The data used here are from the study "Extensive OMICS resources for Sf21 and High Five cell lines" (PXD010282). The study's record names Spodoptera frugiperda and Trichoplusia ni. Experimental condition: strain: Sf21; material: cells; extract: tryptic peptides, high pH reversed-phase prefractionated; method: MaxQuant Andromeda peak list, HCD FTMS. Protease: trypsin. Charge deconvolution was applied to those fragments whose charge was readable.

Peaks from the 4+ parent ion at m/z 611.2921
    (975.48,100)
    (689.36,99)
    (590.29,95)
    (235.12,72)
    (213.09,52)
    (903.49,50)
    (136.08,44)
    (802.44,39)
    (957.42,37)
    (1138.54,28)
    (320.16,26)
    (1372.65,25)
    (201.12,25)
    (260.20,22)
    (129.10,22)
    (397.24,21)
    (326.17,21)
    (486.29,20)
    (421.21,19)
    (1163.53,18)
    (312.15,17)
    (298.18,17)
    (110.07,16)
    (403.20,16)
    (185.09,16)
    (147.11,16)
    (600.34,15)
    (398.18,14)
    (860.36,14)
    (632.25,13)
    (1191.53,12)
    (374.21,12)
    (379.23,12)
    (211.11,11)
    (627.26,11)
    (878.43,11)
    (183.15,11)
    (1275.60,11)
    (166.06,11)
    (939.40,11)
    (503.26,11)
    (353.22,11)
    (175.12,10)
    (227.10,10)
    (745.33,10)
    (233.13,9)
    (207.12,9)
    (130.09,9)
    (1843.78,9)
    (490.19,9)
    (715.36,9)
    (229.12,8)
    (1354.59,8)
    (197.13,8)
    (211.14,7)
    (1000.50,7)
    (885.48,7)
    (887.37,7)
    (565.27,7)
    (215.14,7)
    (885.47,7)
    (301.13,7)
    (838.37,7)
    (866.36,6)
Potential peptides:
1. LPDIGEDSKDPHYPYDNPELK: 99%
Elemental formula: C109H160N26O38 | Monoisotopic mass: 2441.1387 Da | Share of listed intensity explained: 34% | Backbone bonds with an ion: 12 of 20 | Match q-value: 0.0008 | Protein: NADH dehydrogenase [ubiquinone] 1 beta subcomplex subunit 8, mitochondrial (LOC118262902, A0A2H1W0K5) | Position in protein: 77-97 | Protein's organism: Spodoptera frugiperda
Fragment matches: 975.48 y8, 136.08 imm Y, 1138.54 y9, 1372.65 y11, 260.20 y2, 129.10 y1-H2O, 326.17 b3, 486.29 y4, 298.18 a3, 110.07 imm H, 147.11 y1, 600.34 y5, 398.18 internal PHY, 627.26 internal PDIGED, 878.43 y7, 183.15 a2, 1275.60 y10, 130.09 y1-NH3, 490.19 internal PYDN, 715.36 y6, 211.14 b2